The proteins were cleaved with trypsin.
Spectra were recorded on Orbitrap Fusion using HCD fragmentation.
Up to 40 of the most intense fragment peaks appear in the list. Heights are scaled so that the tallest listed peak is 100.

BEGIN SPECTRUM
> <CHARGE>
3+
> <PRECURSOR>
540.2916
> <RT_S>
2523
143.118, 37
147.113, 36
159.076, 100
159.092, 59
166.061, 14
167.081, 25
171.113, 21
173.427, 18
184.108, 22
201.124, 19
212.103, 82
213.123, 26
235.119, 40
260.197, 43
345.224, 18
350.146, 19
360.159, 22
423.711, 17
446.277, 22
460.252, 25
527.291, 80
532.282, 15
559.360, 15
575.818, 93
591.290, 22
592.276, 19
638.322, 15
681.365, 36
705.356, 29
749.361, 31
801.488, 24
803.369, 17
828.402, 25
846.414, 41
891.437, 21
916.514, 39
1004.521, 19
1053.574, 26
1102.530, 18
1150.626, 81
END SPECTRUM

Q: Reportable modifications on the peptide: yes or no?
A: No modification to report.

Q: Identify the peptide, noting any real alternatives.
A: SAVPNPHDLELWLK
Probability correct: 99%

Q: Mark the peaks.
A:
mz,ion
143.118,int(AV-CO)
147.113,y1
159.076,b2
159.092,Imm-W
171.113,int(AV)
184.108,int(PN-CO)
212.103,int(PN)
235.119,int(PH)
260.197,y2
350.146,int(PHD)
446.277,y3
527.291,y8++
559.360,y4
575.818,y9++
592.276,int(PHDLE)
681.365,y11++
705.356,int(PHDLEL)
801.488,y6
916.514,y7
1053.574,y8
1150.626,y9

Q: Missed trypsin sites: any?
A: Count: 0.

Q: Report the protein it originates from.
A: Fumarylacetoacetase-like C-terminal domain-containing protein (BVRB_7g177710, A0A0J8B7I9, Beta vulgaris), residues 126 to 139.

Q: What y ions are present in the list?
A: y1, y2, y3, y4, y6, y7, y8, y9 and y11.